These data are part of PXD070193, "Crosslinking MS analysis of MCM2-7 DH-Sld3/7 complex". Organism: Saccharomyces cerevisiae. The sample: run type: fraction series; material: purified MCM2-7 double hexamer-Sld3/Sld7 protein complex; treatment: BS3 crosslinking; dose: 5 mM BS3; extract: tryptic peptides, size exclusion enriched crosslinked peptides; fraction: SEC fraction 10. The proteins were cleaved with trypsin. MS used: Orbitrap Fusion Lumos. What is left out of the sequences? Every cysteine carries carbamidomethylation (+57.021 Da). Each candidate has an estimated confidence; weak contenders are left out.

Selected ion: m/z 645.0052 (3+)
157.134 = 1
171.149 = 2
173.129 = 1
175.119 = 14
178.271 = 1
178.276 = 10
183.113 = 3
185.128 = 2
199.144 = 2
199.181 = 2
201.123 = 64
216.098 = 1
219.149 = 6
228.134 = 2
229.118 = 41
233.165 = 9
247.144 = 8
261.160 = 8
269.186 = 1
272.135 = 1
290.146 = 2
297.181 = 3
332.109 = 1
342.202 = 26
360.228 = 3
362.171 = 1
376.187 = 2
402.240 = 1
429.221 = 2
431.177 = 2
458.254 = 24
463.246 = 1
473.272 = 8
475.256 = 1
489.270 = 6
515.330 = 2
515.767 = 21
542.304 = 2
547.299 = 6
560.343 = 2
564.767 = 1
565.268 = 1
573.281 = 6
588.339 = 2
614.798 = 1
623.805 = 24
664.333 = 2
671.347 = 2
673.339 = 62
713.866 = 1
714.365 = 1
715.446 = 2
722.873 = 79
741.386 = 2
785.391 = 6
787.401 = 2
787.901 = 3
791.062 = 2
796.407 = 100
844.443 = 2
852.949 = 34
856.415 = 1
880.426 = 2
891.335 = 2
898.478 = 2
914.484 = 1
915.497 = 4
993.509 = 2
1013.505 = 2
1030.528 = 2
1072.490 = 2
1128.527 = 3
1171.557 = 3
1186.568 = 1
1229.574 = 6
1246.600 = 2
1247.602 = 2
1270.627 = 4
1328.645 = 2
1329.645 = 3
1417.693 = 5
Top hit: DLLFVVTDDINEIRDR (almost certain)
Modified residues: none
Formula: C84H137N23O29
Monoisotopic mass: 1931.9953 Da
Precursor error: -0.8 ppm
Share of listed intensity explained: 89%
Cleavages seen: 10 of 15
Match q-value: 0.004
Source protein: DNA replication licensing factor MCM3 (MCM3, P24279)
Location: 544-559
Neutral mass: 1931.994 Da
Specificity: one end was not made by the enzyme
Fragment matches: 175.119: y1; 290.146: y2; 915.497: y7; 458.254: y7^2+; 1030.528: y8; 515.767: y8^2+; 573.281: y9^2+; 1246.600: y10; 623.805: y10^2+; 673.339: y11^2+; 722.873: y12^2+; 796.407: y13^2+; 852.949: y14^2+; 229.118: b2; 342.202: b3; 489.270: b4; 588.339: b5; 272.135: y2-H2O; 429.221: y3-NH3; 542.304: y4-NH3; 671.347: y5-NH3; 785.391: y6-NH3; 898.478: y7-NH3; 1013.505: y8-NH3; 1128.527: y9-NH3; 564.767: y9-NH3^2+; 1229.574: y10-NH3; 614.798: y10-H2O^2+; 1328.645: y11-NH3; 664.333: y11-H2O^2+; 713.866: y12-H2O^2+; 714.365: y12-NH3^2+; 787.401: y13-H2O^2+; 787.901: y13-NH3^2+; 844.443: y14-NH3^2+; 201.123: a2; 560.343: a5; 171.149: int. VV-CO; 199.144: int. VV; 219.149: int. FV-CO; 228.134: int. IN; 233.165: int. LF-CO; 247.144: int. FV; 261.160: int. LF; 332.109: int. TDD; 360.228: int. LFV; 431.177: int. VTDD; 565.268: y9-NH3^2+ M+1; 1247.602: y10 M+1; 1329.645: y11-NH3 M+1